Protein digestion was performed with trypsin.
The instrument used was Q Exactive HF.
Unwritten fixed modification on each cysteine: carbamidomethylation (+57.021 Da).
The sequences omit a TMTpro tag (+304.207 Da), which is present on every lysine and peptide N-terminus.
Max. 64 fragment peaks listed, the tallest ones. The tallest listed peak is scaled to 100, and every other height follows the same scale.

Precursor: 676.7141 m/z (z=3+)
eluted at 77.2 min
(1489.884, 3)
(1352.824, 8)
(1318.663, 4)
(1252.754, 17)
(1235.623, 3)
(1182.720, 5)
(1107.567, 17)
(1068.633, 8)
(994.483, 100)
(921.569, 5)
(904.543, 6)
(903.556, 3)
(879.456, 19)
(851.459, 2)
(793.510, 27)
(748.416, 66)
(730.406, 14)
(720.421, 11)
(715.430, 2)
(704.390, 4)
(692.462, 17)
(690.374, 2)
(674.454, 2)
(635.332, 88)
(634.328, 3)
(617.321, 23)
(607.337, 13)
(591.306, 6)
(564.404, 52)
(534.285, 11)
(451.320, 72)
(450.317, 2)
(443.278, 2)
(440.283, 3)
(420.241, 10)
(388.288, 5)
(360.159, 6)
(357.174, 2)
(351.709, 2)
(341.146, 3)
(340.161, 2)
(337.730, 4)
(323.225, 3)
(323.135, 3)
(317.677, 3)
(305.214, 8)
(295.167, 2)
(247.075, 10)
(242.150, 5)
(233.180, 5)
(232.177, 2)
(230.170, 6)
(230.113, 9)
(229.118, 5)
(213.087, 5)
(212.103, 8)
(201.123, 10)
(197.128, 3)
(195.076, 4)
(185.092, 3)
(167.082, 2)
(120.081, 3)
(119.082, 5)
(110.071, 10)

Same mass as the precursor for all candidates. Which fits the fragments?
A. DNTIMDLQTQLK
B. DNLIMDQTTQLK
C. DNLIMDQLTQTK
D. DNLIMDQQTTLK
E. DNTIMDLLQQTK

Final answer: A, DNTIMDLQTQLK. Tally of matched b and y ions: 13 for A, 7 for B, 3 for C, 4 for D and 9 for E.

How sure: 0.99
Peaks accounted for:
201.123  internal DL-CO
212.103  internal QT-H2O
229.118  internal DL
230.113  internal QT
242.150  internal LQ
247.075  internal MD
305.214  tag ion
357.174  internal DLQ
360.159  internal IMD
420.241  b1
451.320  y1
534.285  b2
564.404  y2
607.337  a3
617.321  b3-H2O
635.332  b3
674.454  y3-H2O
692.462  y3
720.421  a4
730.406  b4-H2O
748.416  b4
793.510  y4
851.459  a5
879.456  b5
903.556  y5-H2O
904.543  y5-NH3
921.569  y5
994.483  b6
1107.567  b7
1235.623  b8
1318.663  b9-H2O